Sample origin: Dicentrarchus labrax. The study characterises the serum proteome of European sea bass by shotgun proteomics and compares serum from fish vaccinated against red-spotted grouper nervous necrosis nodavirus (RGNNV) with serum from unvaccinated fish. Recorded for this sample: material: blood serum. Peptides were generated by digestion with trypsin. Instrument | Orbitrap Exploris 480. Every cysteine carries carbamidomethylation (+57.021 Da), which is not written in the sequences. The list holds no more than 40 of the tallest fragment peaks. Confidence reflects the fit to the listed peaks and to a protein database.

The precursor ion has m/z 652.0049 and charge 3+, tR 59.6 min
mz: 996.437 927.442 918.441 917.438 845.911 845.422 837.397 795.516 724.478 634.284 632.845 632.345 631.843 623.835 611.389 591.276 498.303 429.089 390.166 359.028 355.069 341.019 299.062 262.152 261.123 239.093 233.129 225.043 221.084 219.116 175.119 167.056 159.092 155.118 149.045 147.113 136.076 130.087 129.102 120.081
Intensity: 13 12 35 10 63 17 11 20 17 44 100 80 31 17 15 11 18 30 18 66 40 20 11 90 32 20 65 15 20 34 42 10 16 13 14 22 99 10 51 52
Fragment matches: 147.113 [y1 +K], 498.303 [y4 +HTI], 611.389 [y5 +I], 724.478 [y6 +L], 795.516 [y7 +A], 996.437 [b8], 129.102 [y1-H2O], 130.087 [y1-NH3], 219.116 [a2], 136.076 [immonium Y]
First choice: M[Oxidation]VDVKYDEYALIHTIK, highly likely
PTMs: oxidation on M1 | Bonds covered: 6 of 15 | Source protein: Zgc:153704 (A0A8P4GUE9) | Protein positions: 114-129 | Taxon: Dicentrarchus labrax